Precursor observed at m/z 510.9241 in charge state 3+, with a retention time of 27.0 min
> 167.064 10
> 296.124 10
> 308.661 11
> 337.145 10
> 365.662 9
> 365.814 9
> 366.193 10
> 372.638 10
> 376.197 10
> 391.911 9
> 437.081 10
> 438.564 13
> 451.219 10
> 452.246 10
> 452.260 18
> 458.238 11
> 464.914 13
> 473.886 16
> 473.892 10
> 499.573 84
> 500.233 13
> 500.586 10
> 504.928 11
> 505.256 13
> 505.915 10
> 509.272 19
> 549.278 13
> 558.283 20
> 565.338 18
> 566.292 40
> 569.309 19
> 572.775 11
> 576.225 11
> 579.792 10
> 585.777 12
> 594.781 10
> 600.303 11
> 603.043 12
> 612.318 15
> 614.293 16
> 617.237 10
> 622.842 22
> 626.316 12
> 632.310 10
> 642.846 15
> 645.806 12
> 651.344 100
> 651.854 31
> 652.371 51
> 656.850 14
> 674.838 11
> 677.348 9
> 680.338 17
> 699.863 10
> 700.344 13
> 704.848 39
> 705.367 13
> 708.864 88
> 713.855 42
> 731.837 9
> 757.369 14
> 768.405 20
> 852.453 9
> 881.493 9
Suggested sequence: NDGLNHLDSLKGTF [99%]
Modified residues: none
Chemical formula: C66H103N19O23
Intensity explained: 35%
Backbone bonds with an ion: 8 of 13
Observed mass: 1529.750 Da
Fragment matches: y12^2 = 651.344; y13^2 = 708.864; y6 = 652.371; y10^2 = 566.292; y11^2 = 622.842; y9^2 = 509.272; y5 = 565.338; precursor-NH3^3 = 505.256; y13-NH3^2 = 700.344; b13-NH3^2 = 674.838; precursor-H2O^3 = 504.928; y4 = 452.246; y13-H2O^2 = 699.863

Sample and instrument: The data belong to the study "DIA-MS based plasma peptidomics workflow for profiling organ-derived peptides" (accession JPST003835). Organism of origin: Mus musculus. The sample: material: plasma; extract: endogenous peptide extract. The workflow contained no protease digestion step. MS/MS acquired on timsTOF HT.